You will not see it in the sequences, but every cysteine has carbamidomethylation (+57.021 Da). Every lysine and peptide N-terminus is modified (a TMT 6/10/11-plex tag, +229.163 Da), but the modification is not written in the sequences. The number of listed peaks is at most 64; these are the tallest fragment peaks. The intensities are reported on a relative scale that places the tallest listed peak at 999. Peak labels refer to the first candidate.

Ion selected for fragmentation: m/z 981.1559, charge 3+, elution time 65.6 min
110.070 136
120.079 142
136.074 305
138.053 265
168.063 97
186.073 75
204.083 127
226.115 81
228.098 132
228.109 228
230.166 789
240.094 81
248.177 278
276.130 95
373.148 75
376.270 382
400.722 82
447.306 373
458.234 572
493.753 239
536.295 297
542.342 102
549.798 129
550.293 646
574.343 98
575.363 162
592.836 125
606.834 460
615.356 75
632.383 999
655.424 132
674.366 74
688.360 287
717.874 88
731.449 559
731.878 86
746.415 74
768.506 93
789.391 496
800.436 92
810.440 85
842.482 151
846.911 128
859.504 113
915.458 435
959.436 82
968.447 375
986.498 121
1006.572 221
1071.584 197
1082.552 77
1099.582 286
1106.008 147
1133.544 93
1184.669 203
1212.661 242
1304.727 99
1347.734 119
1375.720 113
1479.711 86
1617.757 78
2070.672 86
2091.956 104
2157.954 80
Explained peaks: 120.079 = immonium F; 136.074 = immonium Y; 230.166 = whole tag; 276.130 = int. FQ; 376.270 = y1; 400.722 = b5++; 447.306 = y2; 458.234 = b6++; 493.753 = b7++; 550.293 = b8++; 574.343 = b3; 575.363 = y3; 606.834 = b9++; 615.356 = y4-NH3; 632.383 = y4; 688.360 = b10++; 731.449 = y5; 731.878 = b11++; 789.391 = b12++; 800.436 = b5; 842.482 = y6-NH3; 859.504 = y6; 915.458 = b6; 959.436 = b15-H2O++; 968.447 = b15++; 986.498 = b7; 1006.572 = y7; 1071.584 = a8; 1082.552 = b8-NH3; 1099.582 = b8; 1106.008 = b17++; 1184.669 = a9; 1212.661 = b9; 1347.734 = a10; 1375.720 = b10; 1479.711 = y11
Call: TSRPEN(deam)AIIYSN(deam)NEDFQVGQAK
Match confidence: 0.95
Formula: C122[13C]8H203N31[15N]2O44
Mass error: -14.0 ppm
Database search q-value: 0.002
From protein: Transketolase (Tkt, P40142)
Location: 472-493
Precursor neutral mass: 2940.446 Da
Order not fixed by the main ion series: T1-R3, P4-E5, N13-D15

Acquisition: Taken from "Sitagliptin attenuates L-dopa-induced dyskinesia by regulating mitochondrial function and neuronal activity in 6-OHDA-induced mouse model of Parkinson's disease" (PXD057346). Species: Mus musculus. Experimental condition: run type: fraction series; material: striatum; mixed conditions: vehicle + L-dopa and sitagliptin + L-dopa; fraction: fraction 07. Digest: trypsin. The instrument in this experiment was Orbitrap Exploris 240; ions were fragmented by HCD.